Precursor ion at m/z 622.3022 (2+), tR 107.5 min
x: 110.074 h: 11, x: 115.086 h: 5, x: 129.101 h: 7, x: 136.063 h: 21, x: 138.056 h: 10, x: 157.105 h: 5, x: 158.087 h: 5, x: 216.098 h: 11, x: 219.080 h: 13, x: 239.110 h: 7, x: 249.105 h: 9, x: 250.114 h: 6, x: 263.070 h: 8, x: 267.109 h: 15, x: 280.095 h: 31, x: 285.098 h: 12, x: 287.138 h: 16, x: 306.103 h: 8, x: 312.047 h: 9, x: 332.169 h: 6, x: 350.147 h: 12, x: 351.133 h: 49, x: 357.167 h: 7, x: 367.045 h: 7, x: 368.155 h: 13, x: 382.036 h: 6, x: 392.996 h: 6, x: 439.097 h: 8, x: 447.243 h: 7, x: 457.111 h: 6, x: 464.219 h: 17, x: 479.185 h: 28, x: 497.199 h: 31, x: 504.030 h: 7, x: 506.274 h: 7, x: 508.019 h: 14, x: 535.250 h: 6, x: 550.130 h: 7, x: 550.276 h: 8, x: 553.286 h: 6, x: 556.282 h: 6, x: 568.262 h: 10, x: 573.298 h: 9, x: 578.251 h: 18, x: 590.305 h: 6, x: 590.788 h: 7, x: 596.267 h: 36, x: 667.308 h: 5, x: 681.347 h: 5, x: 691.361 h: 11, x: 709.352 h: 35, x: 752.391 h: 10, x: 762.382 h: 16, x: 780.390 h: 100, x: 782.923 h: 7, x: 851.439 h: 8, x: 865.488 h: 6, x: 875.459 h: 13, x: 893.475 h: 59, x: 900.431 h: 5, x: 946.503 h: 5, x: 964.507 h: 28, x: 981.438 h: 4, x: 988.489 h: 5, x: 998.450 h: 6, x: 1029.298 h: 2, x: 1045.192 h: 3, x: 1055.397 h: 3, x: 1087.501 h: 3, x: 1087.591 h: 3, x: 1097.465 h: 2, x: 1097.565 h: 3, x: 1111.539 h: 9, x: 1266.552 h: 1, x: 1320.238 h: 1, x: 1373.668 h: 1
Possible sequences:
1) ETHEVIAIAM(ox)N - 99%
Chemical formula: C52H86N14O19S | Calculated monoisotopic mass: 1242.5914 Da | Precursor error: -1.3 ppm | Bonds covered: 8 of 10 | Measured neutral mass: 1242.590 Da | Specificity: one end was not made by the enzyme | Order taken from the database: E1-H3
Peak identities:
110.074  Imm-H
216.098  y2-CH4SO
219.080  AM(ox) internal
263.070  y2-NH3
267.109  HE internal
280.095  y2
350.147  b3-H2O
351.133  y3
368.155  b3
447.243  b8²⁺
464.219  y4
479.185  b4-H2O
497.199  b4
535.250  y5
556.282  b10²⁺
578.251  b5-H2O
590.305  parent-CH4SO²⁺
596.267  b5
709.352  b6
752.391  a7
762.382  b7-H2O
780.390  b7
875.459  b8-H2O
893.475  b8
946.503  b9-H2O
964.507  b9
1111.539  b10

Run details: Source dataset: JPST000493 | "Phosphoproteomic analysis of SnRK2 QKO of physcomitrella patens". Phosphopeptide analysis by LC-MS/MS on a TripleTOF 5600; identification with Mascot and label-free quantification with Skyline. For digestion, trypsin was used. Mass spectrometer used: TripleTOF 5600.